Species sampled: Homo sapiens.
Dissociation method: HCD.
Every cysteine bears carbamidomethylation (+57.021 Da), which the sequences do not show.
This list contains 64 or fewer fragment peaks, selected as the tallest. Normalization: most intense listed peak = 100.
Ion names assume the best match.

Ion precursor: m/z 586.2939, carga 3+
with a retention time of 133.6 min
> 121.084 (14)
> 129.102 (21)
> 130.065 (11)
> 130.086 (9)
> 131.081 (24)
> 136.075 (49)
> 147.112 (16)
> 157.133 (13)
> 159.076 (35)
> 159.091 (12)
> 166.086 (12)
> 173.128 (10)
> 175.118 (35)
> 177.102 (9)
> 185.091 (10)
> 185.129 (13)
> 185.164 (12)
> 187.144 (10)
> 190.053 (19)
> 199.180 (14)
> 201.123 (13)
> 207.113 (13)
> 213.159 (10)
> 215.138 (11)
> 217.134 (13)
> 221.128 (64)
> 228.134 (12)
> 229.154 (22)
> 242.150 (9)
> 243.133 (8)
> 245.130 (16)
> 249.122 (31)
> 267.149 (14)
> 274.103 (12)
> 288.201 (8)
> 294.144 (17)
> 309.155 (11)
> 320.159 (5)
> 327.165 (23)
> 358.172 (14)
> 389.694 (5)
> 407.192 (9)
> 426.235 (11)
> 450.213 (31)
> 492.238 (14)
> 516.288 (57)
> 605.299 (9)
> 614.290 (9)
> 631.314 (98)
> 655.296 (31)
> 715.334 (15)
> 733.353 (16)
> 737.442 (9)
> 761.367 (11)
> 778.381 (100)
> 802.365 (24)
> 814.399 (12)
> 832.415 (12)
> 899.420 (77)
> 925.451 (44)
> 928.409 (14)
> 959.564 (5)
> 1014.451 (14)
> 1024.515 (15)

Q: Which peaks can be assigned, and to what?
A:
  131.08 AS-CO internal
  159.08 AS internal
  175.12 y(1)
  185.09 SP internal
  221.13 a(2)
  228.13 QV internal
  249.12 b(2)
  309.16 PTQ-H2O internal
  320.16 b(3)
  327.17 PTQ internal
  389.69 y(7) 2+
  407.19 b(4)
  426.24 PTQV internal
  516.29 y(5)
  614.29 y(6)-NH3
  631.31 y(6)
  715.33 b(7)-H2O
  733.35 b(7)
  778.38 y(7)
  814.40 b(8)-H2O
  832.42 b(8)
  925.45 y(8)
  1024.52 y(9)

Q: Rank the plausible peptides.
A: TFASPTQVFFN(deam)GANVR
Probability correct: 99%

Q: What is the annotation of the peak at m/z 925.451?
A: Peak at m/z 925.451, assigned y(8): the last 8 residues (FFNGANVR), charge 1+.

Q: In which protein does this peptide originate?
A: ATP synthase F(1) complex subunit delta, mitochondrial (ATP5F1D, P30049), residues 41 to 56.

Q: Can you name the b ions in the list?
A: b2, b3, b4, b7 and b8.

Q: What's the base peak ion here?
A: You are looking at y(7) at m/z 778.381, which corresponds to the last 7 residues (FNGANVR), charge 1+.